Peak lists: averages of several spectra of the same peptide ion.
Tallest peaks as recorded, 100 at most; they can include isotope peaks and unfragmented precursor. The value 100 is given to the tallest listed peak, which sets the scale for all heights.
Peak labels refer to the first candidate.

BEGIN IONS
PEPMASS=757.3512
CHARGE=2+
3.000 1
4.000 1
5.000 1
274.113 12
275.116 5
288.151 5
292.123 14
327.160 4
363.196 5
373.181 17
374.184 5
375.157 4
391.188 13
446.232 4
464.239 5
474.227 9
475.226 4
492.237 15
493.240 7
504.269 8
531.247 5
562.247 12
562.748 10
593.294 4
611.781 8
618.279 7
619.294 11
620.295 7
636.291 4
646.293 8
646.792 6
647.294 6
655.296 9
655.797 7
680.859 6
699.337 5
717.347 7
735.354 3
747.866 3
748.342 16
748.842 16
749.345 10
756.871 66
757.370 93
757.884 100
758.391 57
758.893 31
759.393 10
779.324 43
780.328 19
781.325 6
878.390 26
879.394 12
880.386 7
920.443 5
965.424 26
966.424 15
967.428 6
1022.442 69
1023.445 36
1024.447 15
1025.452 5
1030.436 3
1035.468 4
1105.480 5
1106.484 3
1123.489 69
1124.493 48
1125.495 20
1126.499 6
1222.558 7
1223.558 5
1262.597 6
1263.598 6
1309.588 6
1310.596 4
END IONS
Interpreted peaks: 504.269 is y4+, 619.294 is y5+ +D, 779.324 is y6+ +C(cam), 878.390 is y7+ +V, 965.424 is y8+ +S, 1022.442 is y9+ +G, 562.247 is y10++ +T, 1222.558 is y11+ +V, 611.781 is y11++, 1309.588 is y12+ +S, 655.296 is y12++, 292.123 is b3+ +GFS, 391.188 is b4+ +V, 492.237 is b5+ +T, 636.291 is b7+ +GS, 735.354 is b8+ +V, 1123.489 is b11+ +C(cam)DL, 646.293 is y12-H2O++, 274.113 is b3-H2O+, 373.181 is b4-H2O+, 474.227 is b5-H2O+, 531.247 is b6-H2O+, 618.279 is b7-H2O+, 717.347 is b8-H2O+, 1105.480 is b11-H2O+, 363.196 is a4+, 464.239 is a5+, 748.342 is parent-H2O++, 288.151 is internal SVT, 275.116 is b3-H2O+ isotope, 374.184 is b4-H2O+ isotope, 475.226 is b5-H2O+ isotope, 493.240 is b5+ isotope, 562.748 is y10++ isotope, 620.295 is y5+ isotope, 646.792 is y12-H2O++ isotope, 647.294 is y12-H2O++ 2nd isotope, 655.797 is y12++ isotope, 748.842 is parent-H2O++ isotope, 749.345 is parent-H2O++ 2nd isotope, 780.328 is y6+ isotope, 781.325 is y6+ 2nd isotope, 879.394 is y7+ isotope, 880.386 is y7+ 2nd isotope, 966.424 is y8+ isotope, 967.428 is y8+ 2nd isotope, 1023.445 is y9+ isotope, 1024.447 is y9+ 2nd isotope, 1025.452 is y9+ 3rd isotope, 1106.484 is b11-H2O+ isotope, 1124.493 is b11+ isotope, 1125.495 is b11+ 2nd isotope, 1126.499 is b11+ 3rd isotope, 1223.558 is y11+ isotope, 1310.596 is y12+ isotope
Candidate sequences:
1. GFSVTGSVC(cam)DLSER, 0.99
PTMs: carbamidomethylation on C9
Formula: C62H100N18O24S
Backbone bonds with an ion: 10 of 13
Order not shown by the fragments: G1-F2, S12-R14

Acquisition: Sample from Zea mays. Fragmentation was carried out by CID.